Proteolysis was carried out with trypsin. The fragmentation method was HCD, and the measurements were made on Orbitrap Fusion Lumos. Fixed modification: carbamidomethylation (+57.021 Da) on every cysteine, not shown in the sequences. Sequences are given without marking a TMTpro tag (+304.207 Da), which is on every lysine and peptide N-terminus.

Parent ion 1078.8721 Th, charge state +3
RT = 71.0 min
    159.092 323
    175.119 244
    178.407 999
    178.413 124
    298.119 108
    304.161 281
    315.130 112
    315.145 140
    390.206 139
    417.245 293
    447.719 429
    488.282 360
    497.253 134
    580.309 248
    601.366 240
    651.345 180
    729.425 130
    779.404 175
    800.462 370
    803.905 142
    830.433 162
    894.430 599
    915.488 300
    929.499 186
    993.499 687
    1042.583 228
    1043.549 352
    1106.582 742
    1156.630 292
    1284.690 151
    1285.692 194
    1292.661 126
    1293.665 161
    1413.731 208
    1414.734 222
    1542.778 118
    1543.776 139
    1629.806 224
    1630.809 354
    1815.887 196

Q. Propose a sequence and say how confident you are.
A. GAM(+15.99)AQDVIWQNASEEQLQDAQLAIER
Reliability: secure

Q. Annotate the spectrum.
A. 1106.582 is b8; 993.499 is b7; 894.430 is b6; 800.462 is y7; 488.282 is y4; 1630.809 is y14 isotope; 1043.549 is y9; 159.092 is imm. W; 915.488 is y8; 417.245 is y3; 1156.630 is y10; 304.161 is y2; 580.309 is b3; 175.119 is y1; 601.366 is y5; 1042.583 is b8-CH4SO; 1629.806 is y14; 1414.734 is y12 isotope; 1413.731 is y12; 1285.692 is y11 isotope; 929.499 is b7-CH4SO; 651.345 is b4; 779.404 is b5; 830.433 is b6-CH4SO; 1293.665 is b9 isotope; 1284.690 is y11; 315.145 is internal-WQ; 1543.776 is y13 isotope; 729.425 is y6; 1292.661 is b9; 1542.778 is y13; 315.130 is internal-AQD